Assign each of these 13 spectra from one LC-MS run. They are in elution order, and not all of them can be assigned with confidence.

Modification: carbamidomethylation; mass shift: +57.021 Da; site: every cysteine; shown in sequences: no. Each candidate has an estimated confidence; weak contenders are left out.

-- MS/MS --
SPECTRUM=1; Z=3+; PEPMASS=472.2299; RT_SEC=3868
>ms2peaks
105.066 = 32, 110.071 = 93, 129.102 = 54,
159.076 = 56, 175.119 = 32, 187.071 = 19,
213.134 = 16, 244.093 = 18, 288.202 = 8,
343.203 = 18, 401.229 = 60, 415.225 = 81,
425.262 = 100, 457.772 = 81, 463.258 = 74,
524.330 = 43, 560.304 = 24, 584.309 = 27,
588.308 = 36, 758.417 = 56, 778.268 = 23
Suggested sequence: SCKGDDDLVHIR
How sure: 99%
Monoisotopic mass: 1413.6671 Da | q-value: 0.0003 | Organism: Pseudomonas putida | Neutral mass: 1413.668 Da
Annotated peaks: y1 175.119, y2 288.202, y3 425.262, y3(2+) 213.134, y4 524.330, y10(2+) 584.309, b7 778.268, Imm-H 110.071

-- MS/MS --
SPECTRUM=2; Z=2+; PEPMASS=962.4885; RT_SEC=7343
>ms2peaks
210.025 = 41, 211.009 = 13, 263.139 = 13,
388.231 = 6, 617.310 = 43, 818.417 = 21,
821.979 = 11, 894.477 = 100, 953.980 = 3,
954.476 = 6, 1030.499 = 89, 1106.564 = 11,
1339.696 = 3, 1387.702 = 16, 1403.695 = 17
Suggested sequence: LRQQPGVDPDAVMEGVGR
How sure: 60%
Neutral mass: 1922.962 Da
Annotated peaks: y4 388.231, y8 818.417, y10 1030.499, b8 894.477, b10 1106.564, precursor-17(2+) 953.980, precursor-17(2+) iso1 954.476

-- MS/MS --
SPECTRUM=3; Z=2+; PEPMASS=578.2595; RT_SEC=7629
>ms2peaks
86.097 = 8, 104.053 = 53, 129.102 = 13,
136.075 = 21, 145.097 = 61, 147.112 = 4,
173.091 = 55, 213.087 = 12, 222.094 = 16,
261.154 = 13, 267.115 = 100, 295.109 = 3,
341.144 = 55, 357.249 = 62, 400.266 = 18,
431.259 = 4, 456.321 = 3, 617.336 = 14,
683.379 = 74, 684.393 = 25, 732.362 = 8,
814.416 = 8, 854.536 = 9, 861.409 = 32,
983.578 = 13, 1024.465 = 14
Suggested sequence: MYEDWGLNK
How sure: 99%
Monoisotopic mass: 1154.5066 Da | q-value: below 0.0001 | Organism: Pseudomonas putida | Neutral mass: 1154.504 Da
Annotated peaks: y1 147.112, y2 261.154, y4 431.259, y5 617.336, y6 732.362, y7 861.409, y8 1024.465, b2 295.109, y1-18 129.102, a2 267.115, Imm-L/I 86.097, Imm-M 104.053, Imm-Y 136.075

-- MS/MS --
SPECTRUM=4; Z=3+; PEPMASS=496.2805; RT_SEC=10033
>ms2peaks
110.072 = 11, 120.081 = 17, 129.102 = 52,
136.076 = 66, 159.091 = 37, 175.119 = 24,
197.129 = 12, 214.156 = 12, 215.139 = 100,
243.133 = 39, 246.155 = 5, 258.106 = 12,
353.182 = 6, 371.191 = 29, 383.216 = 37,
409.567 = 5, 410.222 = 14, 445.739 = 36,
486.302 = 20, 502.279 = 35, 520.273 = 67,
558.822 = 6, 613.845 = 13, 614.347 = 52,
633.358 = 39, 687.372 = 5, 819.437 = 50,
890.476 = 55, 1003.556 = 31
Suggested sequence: IEQLLAWLHHAR
How sure: 99%
Monoisotopic mass: 1485.8205 Da | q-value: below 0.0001 | Organism: Pseudomonas putida | Neutral mass: 1485.820 Da
Annotated peaks: y1 175.119, y2 246.155, y3 383.216, y4 520.273, y5 633.358, y6 819.437, y6(2+) 410.222, y7 890.476, y7(2+) 445.739, y8 1003.556, y8(2+) 502.279, y9(2+) 558.822, y11(2+) 687.372, b2 243.133, b3 371.191, y10-17(2+) 614.347, b3-18 353.182, a2 215.139, EQ internal 258.106, Imm-H 110.072, Imm-W 159.091

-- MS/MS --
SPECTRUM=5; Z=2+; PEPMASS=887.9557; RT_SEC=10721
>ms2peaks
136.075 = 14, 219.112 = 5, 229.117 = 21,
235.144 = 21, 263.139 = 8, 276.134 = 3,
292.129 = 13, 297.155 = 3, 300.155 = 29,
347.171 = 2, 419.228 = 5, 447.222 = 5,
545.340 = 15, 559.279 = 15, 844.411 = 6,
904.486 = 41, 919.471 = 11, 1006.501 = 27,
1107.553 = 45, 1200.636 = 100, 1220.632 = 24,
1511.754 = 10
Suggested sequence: VEAFQPAQPFDGIISR
How sure: 90%
Monoisotopic mass: 1773.9050 Da | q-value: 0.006 | Organism: Pseudomonas putida | Neutral mass: 1773.897 Da
Annotated peaks: y5 545.340, y8 904.486, y11 1200.636, b2 229.117, b3 300.155, b4 447.222, a4 419.228, AF internal 219.112, FQ internal 276.134, QPA internal 297.155, AFQ internal 347.171

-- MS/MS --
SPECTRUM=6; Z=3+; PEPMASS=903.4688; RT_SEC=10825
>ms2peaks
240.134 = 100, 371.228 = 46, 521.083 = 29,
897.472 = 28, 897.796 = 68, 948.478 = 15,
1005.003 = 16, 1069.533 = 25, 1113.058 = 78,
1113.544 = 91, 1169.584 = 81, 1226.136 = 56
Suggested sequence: EKLLSEITTAYTEKEDQAGLEALR
How sure: 90%
Monoisotopic mass: 2707.3916 Da | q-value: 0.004 | Organism: Pseudomonas putida | Neutral mass: 2707.385 Da
Annotated peaks: y17(2+) 948.478, y18(2+) 1005.003, y19(2+) 1069.533, y20(2+) 1113.058, y21(2+) 1169.584, y22(2+) 1226.136, b3 371.228, b2-18 240.134, precursor-18(3+) 897.472, precursor-17(3+) 897.796

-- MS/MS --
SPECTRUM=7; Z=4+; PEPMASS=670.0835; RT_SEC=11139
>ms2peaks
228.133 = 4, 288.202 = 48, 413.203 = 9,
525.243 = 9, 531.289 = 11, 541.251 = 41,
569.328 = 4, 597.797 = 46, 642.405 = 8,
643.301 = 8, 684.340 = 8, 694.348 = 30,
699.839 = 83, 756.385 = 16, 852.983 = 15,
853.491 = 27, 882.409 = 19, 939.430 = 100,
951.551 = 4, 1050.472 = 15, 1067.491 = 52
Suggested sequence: SKNAHADNTAALFGIVQGGMYQDLR
How sure: 90%
Monoisotopic mass: 2676.3078 Da | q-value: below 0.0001 | Organism: Pseudomonas putida | Neutral mass: 2676.305 Da
Annotated peaks: y2 288.202, y4 531.289, y5 694.348, y6(2+) 413.203, y7 882.409, y9 1067.491, b9 939.430, b11(2+) 541.251, b12(2+) 597.797, b14(2+) 699.839, b15(2+) 756.385, y9-17 1050.472, y9-18(2+) 525.243, VQ internal 228.133

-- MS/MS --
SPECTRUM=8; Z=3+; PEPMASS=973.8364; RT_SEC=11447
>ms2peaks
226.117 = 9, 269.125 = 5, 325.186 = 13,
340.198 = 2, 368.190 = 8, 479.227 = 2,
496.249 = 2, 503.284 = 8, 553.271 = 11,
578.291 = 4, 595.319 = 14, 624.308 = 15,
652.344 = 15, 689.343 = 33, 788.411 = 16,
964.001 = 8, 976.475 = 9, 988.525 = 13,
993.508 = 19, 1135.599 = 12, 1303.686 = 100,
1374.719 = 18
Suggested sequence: GNPVQVNGNLPQAGAQAPAFSLVGEGLADK
How sure: 90%
Monoisotopic mass: 2918.4886 Da | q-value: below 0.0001 | Organism: Pseudomonas putida | Neutral mass: 2918.487 Da
Annotated peaks: y5 503.284, y7 689.343, y8 788.411, y10 988.525, y11 1135.599, y13 1303.686, y13(2+) 652.344, y14 1374.719, y20(2+) 964.001, b3 269.125, b4 368.190, b5 496.249, b6 595.319, b10 993.508, b5-17 479.227, b6-17 578.291, b10-17 976.475, a4 340.198, PQ internal 226.117, PVQ internal 325.186, PQAGAQ internal 553.271

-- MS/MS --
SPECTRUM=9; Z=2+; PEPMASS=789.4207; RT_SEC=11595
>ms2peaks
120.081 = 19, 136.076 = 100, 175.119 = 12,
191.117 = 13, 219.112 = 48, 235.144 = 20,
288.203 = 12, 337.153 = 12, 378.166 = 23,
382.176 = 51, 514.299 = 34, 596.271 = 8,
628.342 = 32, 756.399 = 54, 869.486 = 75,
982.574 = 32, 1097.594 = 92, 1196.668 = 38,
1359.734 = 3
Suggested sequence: FAYVDILQNPEIR
How sure: 99%
Monoisotopic mass: 1576.8249 Da | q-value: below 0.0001 | Organism: Pseudomonas putida | Neutral mass: 1576.827 Da
Annotated peaks: y1 175.119, y2 288.203, y4 514.299, y5 628.342, y6 756.399, y7 869.486, y8 982.574, y9 1097.594, y10 1196.668, y11 1359.734, b2 219.112, b3 382.176, b5 596.271, a2 191.117, YVD internal 378.166, Imm-F 120.081, Imm-Y 136.076

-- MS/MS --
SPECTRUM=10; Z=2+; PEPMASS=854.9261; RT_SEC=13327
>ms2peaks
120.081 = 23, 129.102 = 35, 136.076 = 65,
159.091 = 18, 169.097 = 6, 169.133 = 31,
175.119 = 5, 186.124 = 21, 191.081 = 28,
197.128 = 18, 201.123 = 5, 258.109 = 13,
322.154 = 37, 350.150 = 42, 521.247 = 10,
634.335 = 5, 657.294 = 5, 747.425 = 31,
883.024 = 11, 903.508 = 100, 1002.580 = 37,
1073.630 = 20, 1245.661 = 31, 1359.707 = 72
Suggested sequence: YWNGDAVGVLLTGMGR
How sure: 99%
Monoisotopic mass: 1707.8403 Da | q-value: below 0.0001 | Organism: Pseudomonas putida | Neutral mass: 1707.838 Da
Annotated peaks: y1 175.119, y5 521.247, y6 634.335, y7 747.425, y9 903.508, y10 1002.580, y11 1073.630, y13 1245.661, y14 1359.707, b2 350.150, a2 322.154, Imm-Y 136.076, Imm-W 159.091

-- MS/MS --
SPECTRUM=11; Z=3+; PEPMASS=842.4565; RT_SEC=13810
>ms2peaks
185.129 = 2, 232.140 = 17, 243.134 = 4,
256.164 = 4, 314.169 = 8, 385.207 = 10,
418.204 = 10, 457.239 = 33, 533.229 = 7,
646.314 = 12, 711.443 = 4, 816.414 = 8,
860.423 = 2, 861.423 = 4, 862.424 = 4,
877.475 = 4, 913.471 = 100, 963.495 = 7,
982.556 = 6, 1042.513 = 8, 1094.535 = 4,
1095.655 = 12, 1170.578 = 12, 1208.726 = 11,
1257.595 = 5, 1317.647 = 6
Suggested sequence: AAIELGADKLLLFGAEPGLLDADGR
How sure: 99%
Monoisotopic mass: 2524.3537 Da | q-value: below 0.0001 | Organism: Pseudomonas putida | Neutral mass: 2524.348 Da
Annotated peaks: y2 232.140, y4 418.204, y5 533.229, y6 646.314, y8 816.414, y9 913.471, y9(2+) 457.239, y10 1042.513, y12 1170.578, y13 1317.647, b3 256.164, b4 385.207, b10 982.556, b12 1208.726, AI internal 185.129, IE internal 243.134, AIE internal 314.169

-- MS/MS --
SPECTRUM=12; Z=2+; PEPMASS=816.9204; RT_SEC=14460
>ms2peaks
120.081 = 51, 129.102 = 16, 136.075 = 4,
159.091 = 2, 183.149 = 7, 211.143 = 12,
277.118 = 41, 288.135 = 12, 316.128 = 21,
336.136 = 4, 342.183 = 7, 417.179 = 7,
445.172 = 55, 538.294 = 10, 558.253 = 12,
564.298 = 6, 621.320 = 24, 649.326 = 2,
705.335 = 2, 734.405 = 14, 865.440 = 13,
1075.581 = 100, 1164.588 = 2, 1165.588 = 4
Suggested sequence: (pyro)-QGFELPLMIGGATTSK
How sure: 90%
Monoisotopic mass: 1631.8229 Da | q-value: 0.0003 | Organism: Pseudomonas putida | Neutral mass: 1631.826 Da
Annotated peaks: y6 564.298, y7 621.320, y8 734.405, y9 865.440, y11 1075.581, y11(2+) 538.294, b3 316.128, b4 445.172, b5 558.253, y1-18 129.102, a3 288.135, a4 417.179, LP-28 internal 183.149, LP internal 211.143, FE internal 277.118, PLM internal 342.183, Imm-F 120.081

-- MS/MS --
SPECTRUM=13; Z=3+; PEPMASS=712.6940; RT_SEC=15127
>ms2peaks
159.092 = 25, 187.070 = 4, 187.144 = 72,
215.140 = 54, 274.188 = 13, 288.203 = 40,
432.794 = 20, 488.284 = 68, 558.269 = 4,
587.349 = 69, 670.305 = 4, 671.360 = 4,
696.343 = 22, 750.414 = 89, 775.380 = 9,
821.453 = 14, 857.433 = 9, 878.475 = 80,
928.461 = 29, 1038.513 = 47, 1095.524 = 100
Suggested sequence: TLVEDIGEALGCGAYVAELR
How sure: 99%
Monoisotopic mass: 2135.0569 Da | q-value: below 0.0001 | Organism: Pseudomonas putida | Neutral mass: 2135.060 Da
Annotated peaks: y2 288.203, y4 488.284, y5 587.349, y6 750.414, y7 821.453, y8 878.475, y9 1038.513, y10 1095.524, b2 215.140, b5 558.269, b6 671.360, b8 857.433, b9 928.461, y13-17(2+) 696.343, a2 187.144, GE internal 187.070

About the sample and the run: This one is from Pseudomonas putida KT2440. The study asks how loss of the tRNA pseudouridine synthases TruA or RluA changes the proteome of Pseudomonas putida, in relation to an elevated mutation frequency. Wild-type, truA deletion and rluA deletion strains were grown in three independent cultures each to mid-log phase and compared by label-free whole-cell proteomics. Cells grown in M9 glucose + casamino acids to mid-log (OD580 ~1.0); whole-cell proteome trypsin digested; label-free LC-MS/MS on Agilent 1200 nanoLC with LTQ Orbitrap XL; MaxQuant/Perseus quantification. Conditions of this sample: strain: PaW85 (KT2440 isogenic); material: whole cells; genotype: truA deletion; medium: M9 glucose + casamino acids; time: mid-log phase. Protease: trypsin. Acquisition was done on LTQ Orbitrap XL.